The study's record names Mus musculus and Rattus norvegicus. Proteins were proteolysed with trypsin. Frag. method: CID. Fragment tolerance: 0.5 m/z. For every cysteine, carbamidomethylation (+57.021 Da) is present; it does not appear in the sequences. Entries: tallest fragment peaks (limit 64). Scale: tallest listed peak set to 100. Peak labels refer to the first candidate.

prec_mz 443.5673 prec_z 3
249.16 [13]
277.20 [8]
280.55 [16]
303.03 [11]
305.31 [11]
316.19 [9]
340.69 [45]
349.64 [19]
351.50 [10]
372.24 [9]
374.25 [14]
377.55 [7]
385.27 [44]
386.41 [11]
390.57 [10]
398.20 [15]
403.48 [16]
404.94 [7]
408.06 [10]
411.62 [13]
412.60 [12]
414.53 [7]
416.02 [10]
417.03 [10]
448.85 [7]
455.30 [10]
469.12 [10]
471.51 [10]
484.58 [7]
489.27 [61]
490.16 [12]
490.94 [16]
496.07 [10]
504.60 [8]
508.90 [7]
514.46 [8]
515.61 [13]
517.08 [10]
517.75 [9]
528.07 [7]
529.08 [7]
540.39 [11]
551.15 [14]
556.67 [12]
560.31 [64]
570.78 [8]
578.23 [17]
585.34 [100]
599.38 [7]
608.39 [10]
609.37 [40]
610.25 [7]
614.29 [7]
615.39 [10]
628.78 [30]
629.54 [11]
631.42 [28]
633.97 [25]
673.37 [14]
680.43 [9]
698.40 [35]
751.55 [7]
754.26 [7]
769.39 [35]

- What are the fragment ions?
  y3 +AQR 374.25
y4 +S[Formyl] 489.27
y5 +A 560.31
y6 +A 631.42
y14²⁺ 608.39
b7 540.39
b9 +SA 698.40
b9²⁺ 349.64
b10 +A 769.39
b10²⁺ 385.27
y6-NH3 614.29
b8-H2O 609.37
b9-H2O 680.43
b9-H2O²⁺ 340.69
y4 iso1 490.16
b8-H2O iso1 610.25

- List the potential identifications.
  LGAGGLASAAAS[Formyl]AQR - 90%